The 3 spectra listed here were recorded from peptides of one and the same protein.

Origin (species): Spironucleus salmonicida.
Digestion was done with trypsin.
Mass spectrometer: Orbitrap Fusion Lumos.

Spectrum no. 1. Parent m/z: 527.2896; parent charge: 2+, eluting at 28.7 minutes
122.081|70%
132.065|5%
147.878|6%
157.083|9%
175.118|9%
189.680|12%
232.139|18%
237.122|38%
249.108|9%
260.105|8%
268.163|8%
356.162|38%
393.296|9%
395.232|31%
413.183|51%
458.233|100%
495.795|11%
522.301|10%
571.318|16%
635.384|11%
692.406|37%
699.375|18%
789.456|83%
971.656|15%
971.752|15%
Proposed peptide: TYPGLFLSR (firm)
Assigned peaks: {"y_1": 175.118, "y_4": 522.301, "y_5": 635.384, "y_6": 692.406, "y_7": 789.456, "y_7(2+)": 395.232, "a_2": 237.122, "int(PGL)": 268.163}

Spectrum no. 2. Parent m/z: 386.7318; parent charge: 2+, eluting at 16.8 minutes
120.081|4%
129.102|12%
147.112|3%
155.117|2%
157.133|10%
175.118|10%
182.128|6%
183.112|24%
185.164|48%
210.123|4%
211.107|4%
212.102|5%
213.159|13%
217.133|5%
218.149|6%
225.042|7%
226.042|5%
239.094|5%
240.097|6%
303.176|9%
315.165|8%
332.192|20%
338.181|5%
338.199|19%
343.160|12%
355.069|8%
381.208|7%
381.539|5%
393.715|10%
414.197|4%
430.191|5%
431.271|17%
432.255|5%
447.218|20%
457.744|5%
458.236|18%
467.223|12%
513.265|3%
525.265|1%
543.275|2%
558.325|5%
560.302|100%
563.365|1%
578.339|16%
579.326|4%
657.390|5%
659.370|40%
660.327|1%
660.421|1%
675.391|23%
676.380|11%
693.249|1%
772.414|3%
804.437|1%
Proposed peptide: IVIDNAK (firm)
Assigned peaks: {"y_1": 147.112, "y_2": 218.149, "y_3": 332.192, "y_4": 447.218, "y_5": 560.302, "y_6": 659.370, "b_2": 213.159, "y_1-18": 129.102, "y_3-17": 315.165, "y_4-17": 430.191, "y_5-17": 543.275, "a_2": 185.164, "int(IDN)": 343.160, "int(IDNA)": 414.197}
Probably co-isolated: QVQEPFKQR, 3+, precursor 387.21. Ions: y_1 175.118, y_2 303.176, y_3 431.271, y_4 578.339, y_5 675.391, y_6 804.437

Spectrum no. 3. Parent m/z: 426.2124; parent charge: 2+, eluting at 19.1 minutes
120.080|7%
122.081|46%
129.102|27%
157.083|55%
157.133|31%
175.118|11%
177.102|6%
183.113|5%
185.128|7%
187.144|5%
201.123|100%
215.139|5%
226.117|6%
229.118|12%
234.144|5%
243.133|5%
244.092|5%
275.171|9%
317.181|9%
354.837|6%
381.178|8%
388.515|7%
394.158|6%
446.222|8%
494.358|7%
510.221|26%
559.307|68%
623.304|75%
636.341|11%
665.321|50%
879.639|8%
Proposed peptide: DLLEM(ox)SK (firm)
Assigned peaks: {"y_2": 234.144, "y_3": 381.178, "y_4": 510.221, "y_5": 623.304, "b_2": 229.118, "y_1-18": 129.102, "y_3-64": 317.181, "y_4-64": 446.222, "y_5-64": 559.307, "a_2": 201.123}

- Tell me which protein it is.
  rRNA 2'-O-methyltransferase fibrillarin (SS50377_13348, V6LQL9).

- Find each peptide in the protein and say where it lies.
  TYPGLFLSR (101-109), DLLEMSK (208-214), IVIDNAK (254-260).

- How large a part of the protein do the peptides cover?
  The covered part amounts to 23 of 324 residues (7%).